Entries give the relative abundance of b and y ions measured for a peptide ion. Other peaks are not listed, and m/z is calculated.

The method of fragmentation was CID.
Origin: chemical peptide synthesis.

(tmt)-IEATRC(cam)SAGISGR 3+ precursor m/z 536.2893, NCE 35
472.297 100 (b2), 489.278 95 (y5), 644.382 95 (b4),
568.285 90 (y11++), 716.874 87 (b12++), 688.364 77 (b11++),
632.807 74 (y12++), 560.315 72 (y6), 588.306 69 (b9++),
647.347 66 (y7), 807.378 64 (y8), 400.745 49 (b5++),
543.334 39 (b3), 524.276 35 (b7++), 482.243 30 (y9++),
343.254 28 (b1), 319.172 27 (y3), 559.795 20 (b8++),
480.760 17 (b6++), 175.119 16 (y1), 432.257 15 (y4),
232.140 7 (y2), 1175.604 7 (b9), 404.193 5 (y8++),
216.632 2 (y4++), 800.483 2 (b5), 1047.545 2 (b7),
1118.583 2 (b8), 245.143 1 (y5++)

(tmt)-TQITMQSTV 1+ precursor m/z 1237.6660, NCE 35
932.507 100 (b6), 1019.539 63 (b7), 804.449 49 (b5),
1120.587 47 (b8), 673.408 43 (b4), 572.361 34 (b3),
459.276 17 (b2), 907.455 1 (y8)

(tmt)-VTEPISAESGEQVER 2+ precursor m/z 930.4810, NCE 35
1301.633 100 (y12), 559.329 51 (b3), 1531.724 46 (y14),
804.385 28 (y7), 531.289 24 (y4), 1056.578 22 (b8),
1091.496 20 (y10), 769.466 19 (b5), 329.239 16 (b1),
1329.674 14 (b11), 1685.843 14 (b14), 1430.676 13 (y13),
430.286 12 (b2), 856.498 10 (b6), 656.382 7 (b4),
1004.464 7 (y9), 717.353 5 (y6), 1204.580 5 (y11),
1143.609 4 (b9), 1457.732 4 (b12), 1556.801 3 (b13),
402.696 2 (y7++), 403.230 2 (y3), 1200.631 2 (b10),
651.320 1 (y12++), 660.331 1 (y5)

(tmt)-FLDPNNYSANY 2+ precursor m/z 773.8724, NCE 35
1093.552 100 (b7), 1251.621 56 (b9), 605.350 47 (b3),
617.257 47 (y5), 930.488 39 (b6), 454.193 28 (y4),
296.124 25 (y2), 490.323 22 (b2), 1180.584 22 (b8),
942.395 19 (y8), 377.239 14 (b1), 816.445 11 (b5),
1170.506 11 (y10), 367.161 8 (y3), 1057.422 8 (y9),
731.299 6 (y6), 1365.664 6 (b10)

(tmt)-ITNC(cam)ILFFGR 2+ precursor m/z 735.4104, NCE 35
1127.567 100 (y9), 944.544 63 (b6), 718.376 45 (b4),
831.460 41 (b5), 1091.612 37 (b7), 343.254 32 (b1),
1026.519 25 (y8), 526.277 18 (y4), 639.361 18 (y5),
912.476 15 (y7), 1295.702 14 (b9), 1238.681 12 (b8),
752.445 11 (y6), 444.302 10 (b2), 558.345 10 (b3),
379.209 9 (y3), 376.726 5 (y6++), 232.140 3 (y2),
456.742 3 (y7++), 513.763 1 (y8++)

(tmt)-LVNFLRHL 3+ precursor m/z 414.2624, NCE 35
555.343 100 (b7++), 343.254 93 (b1), 556.366 46 (b3),
538.346 26 (y4), 400.232 21 (y6++), 425.262 21 (y3),
486.813 20 (b6++), 442.323 16 (b2), 703.434 12 (b4),
269.161 7 (y2), 685.414 7 (y5), 132.102 4 (y1),
269.677 3 (y4++)

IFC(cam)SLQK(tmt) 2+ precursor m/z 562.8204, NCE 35
376.276 100 (y1), 504.334 76 (y2), 432.744 47 (y5++),
617.418 38 (y3), 621.307 29 (b5), 749.365 25 (b6),
704.450 22 (y4), 864.481 16 (y5), 506.278 15 (y6++),
421.190 14 (b3), 508.222 12 (b4), 261.160 5 (b2)

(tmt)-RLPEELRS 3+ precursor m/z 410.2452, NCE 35
375.235 100 (y3), 427.750 55 (b5++), 484.292 30 (b6++),
504.278 28 (y4), 363.229 26 (b4++), 193.639 18 (b1++),
365.690 12 (y6++), 730.373 11 (y6), 633.320 10 (y5),
386.271 5 (b1), 250.181 4 (b2++), 499.355 4 (b2),
262.151 2 (y2), 298.708 2 (b3++), 131.579 1 (y2++),
422.232 1 (y7++), 843.457 1 (y7)

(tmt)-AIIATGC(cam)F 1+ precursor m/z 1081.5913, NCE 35
527.375 100 (b3), 598.413 98 (b4), 916.512 83 (b7),
414.291 73 (b2), 699.460 70 (b5), 756.482 34 (b6),
668.307 15 (y6), 781.391 7 (y7), 301.207 4 (b1),
484.186 3 (y4), 555.223 3 (y5), 383.138 1 (y3)

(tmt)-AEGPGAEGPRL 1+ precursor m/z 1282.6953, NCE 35
853.453 100 (y9), 442.277 24 (y4), 841.425 23 (b7),
1151.601 16 (b10), 712.383 10 (b6), 898.447 8 (b8),
796.431 6 (y8), 641.346 4 (b5), 430.250 3 (b2),
982.495 3 (y10), 487.271 2 (b3), 642.357 2 (y6),
699.378 2 (y7), 571.320 1 (y5), 995.500 1 (b9)

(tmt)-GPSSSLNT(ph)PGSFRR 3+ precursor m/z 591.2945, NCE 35
558.308 100 (b4), 360.201 20 (y6++), 564.271 4 (y9++),
565.320 3 (y4), 758.425 1 (b6), 799.382 1 (b13++)

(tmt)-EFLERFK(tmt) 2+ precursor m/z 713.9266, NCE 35
534.824 100 (y6++), 679.445 40 (y3), 748.408 37 (b4),
376.276 34 (y1), 523.344 28 (y2), 1068.640 23 (y6),
359.213 14 (b1), 619.365 13 (b3), 904.509 13 (b5),
1051.577 13 (b6), 506.281 9 (b2), 921.572 8 (y5),
461.290 5 (y5++), 808.488 5 (y4), 452.758 3 (b5++),
526.292 3 (b6++)

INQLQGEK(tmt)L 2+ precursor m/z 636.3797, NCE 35
675.424 100 (y4), 803.482 71 (y5), 570.832 67 (b8++),
522.816 46 (y7++), 489.360 44 (y2), 597.336 36 (b5),
916.567 34 (y6), 356.193 33 (b3), 469.277 29 (b4),
618.402 28 (y3), 579.838 24 (y8++), 783.400 14 (b7),
1044.625 6 (y7), 228.134 4 (b2), 654.357 4 (b6),
402.245 2 (y5++), 338.216 1 (y4++)

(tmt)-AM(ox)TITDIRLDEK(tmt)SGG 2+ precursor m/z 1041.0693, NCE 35
1203.689 100 (y9), 878.449 44 (b6), 706.393 33 (y5),
1375.745 16 (b10), 602.348 14 (y9++), 931.526 10 (b12++),
577.351 9 (y4), 688.376 8 (b10++), 991.533 8 (b7),
821.420 6 (y6), 934.504 6 (y7), 1090.605 4 (y8),
1419.764 4 (y11), 662.374 3 (b4), 766.928 3 (y12++),
817.452 3 (y13++), 975.043 3 (b13++), 1318.716 3 (y10),
1504.788 3 (b11), 1862.046 3 (b12), 659.862 2 (y10++),
763.422 2 (b5), 890.969 2 (y14++), 1003.553 2 (b14++),
1532.848 2 (y12), 1633.896 2 (y13), 549.290 1 (b3),
752.898 1 (b11++), 1147.634 1 (b8)